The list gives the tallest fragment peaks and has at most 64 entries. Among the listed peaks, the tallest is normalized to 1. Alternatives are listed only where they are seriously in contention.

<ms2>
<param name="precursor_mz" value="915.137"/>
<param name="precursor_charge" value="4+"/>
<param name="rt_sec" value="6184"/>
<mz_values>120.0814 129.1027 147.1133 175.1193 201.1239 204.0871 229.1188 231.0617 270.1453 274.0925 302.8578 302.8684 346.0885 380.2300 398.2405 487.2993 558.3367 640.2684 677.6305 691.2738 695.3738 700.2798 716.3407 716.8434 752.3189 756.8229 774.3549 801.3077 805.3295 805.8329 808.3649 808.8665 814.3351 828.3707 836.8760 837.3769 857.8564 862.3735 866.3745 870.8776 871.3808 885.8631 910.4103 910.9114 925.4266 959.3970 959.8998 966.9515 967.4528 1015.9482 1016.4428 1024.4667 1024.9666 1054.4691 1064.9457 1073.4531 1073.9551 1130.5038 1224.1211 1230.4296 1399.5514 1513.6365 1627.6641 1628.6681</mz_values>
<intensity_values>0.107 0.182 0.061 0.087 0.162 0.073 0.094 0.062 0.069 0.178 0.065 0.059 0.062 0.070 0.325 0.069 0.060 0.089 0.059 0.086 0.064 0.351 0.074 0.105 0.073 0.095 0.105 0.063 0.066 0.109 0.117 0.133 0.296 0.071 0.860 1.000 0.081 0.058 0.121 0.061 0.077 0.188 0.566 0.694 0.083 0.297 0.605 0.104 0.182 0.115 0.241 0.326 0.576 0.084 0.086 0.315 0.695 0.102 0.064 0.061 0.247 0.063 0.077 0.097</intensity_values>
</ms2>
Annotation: 175.1193 is y1 +R, 487.2993 is y4 +AQL, 558.3367 is y5 +A, 716.3407 is y12(2+), 885.8631 is y15(2+) +GS(+79.97)D, 959.3970 is y16(2+) +F, 1015.9482 is y17(2+) +L, 677.6305 is y17(3+), 1073.4531 is y18(2+) +D, 398.2405 is b4, 695.3738 is b7 +PAE, 925.4266 is b9 +DD, 1054.4691 is b10 +E, 1399.5514 is b13 +DDD, 700.2798 is b13(2+), 756.8229 is b14(2+) +I, 1627.6641 is b15 +D, 814.3351 is b15(2+), 870.8776 is b16(2+) +L, 808.3649 is y14-H3PO4(2+), 836.8760 is y15-H3PO4(2+), 910.4103 is y16-H3PO4(2+), 966.9515 is y17-H3PO4(2+), 1024.4667 is y18-H3PO4(2+), 380.2300 is b4-H2O, 691.2738 is b13-H2O(2+), 805.3295 is b15-H2O(2+), 1064.9457 is b20-H3PO4(2+), 201.1239 is DI-CO internal, 229.1188 is DI internal, 231.0617 is DD internal, 270.1453 is PAT internal, 346.0885 is DDD internal, 120.0814 is immonium F, 716.8434 is y12(2+)+i, 805.8329 is b15-H2O(2+)+i, 808.8665 is y14-H3PO4(2+)+i, 837.3769 is y15-H3PO4(2+)+i, 871.3808 is b16(2+)+i, 910.9114 is y16-H3PO4(2+)+i, 959.8998 is y16(2+)+i, 967.4528 is y17-H3PO4(2+)+i, 1016.4428 is y17(2+)+i, 1024.9666 is y18-H3PO4(2+)+i, 1073.9551 is y18(2+)+i, 1628.6681 is b15+i
Assignment: KPATPAEDDEDDDIDLFGS(+79.97)DNEEEDKEAAQLR
ID confidence: high
Other candidates: -
Mods: phosphorylation on S19
Formula: C147H226N39O68P
Calculated mass: 3656.5163 Da
Intensity explained: 87%
Backbone bonds with an ion: 13 of 31
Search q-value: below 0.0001
Protein: Elongation factor 1-delta (EEF1D, P29692)
Location: 144-175
Precursor neutral mass: 3656.519 Da

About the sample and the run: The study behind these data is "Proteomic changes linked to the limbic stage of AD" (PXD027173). The sample comes from Homo sapiens. The sample: material: brain tissue, entorhinal cortex; clinical group: Alzheimer's disease (Braak stage III-IV); extract: Fe(III)-IMAC phosphopeptide enrichment. The peptides come from proteins digested with trypsin. Data were collected with HCD fragmentation on Q Exactive HF.